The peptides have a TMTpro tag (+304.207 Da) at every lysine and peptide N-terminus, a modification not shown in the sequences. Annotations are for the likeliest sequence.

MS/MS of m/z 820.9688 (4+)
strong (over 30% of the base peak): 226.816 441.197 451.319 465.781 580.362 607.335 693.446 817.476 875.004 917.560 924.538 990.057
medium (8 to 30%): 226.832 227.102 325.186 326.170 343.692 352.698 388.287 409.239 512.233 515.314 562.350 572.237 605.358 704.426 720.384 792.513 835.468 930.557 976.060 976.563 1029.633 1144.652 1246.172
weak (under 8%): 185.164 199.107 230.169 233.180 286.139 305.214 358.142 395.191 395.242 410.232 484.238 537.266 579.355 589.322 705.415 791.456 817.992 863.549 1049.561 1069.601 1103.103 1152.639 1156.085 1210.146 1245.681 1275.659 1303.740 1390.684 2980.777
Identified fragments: 990.057 = b13++ | 580.362 = y2 | 693.446 = y3 | 451.319 = y1 | 924.538 = b12++ | 817.476 = b5 | 875.004 = b11++ | 607.335 = b3 | 930.557 = b6 | 720.384 = internal-DGKD | 227.102 = internal-PE | 792.513 = y4 | 605.358 = internal-DGK | 326.170 = internal-PEV | 562.350 = y2-H2O | 1144.652 = b8 | 704.426 = internal-VDGK | 1029.633 = b7 | 589.322 = b3-H2O | 305.214 = intact tag | 1103.103 = b15++ | 199.107 = internal-TP | 1152.639 = b16++ | 863.549 = y5 | 358.142 = internal-MPE
What it could be:
1) SNTPILVDGKDVMPEVNAVLEK (confidence 50%)
2) SNTPIIVDGKDVMPEVNAVLEK (confidence 50%)
Leucine and isoleucine cannot be told apart here.

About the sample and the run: Enzyme: trypsin. The spectra were recorded on Orbitrap Fusion Lumos.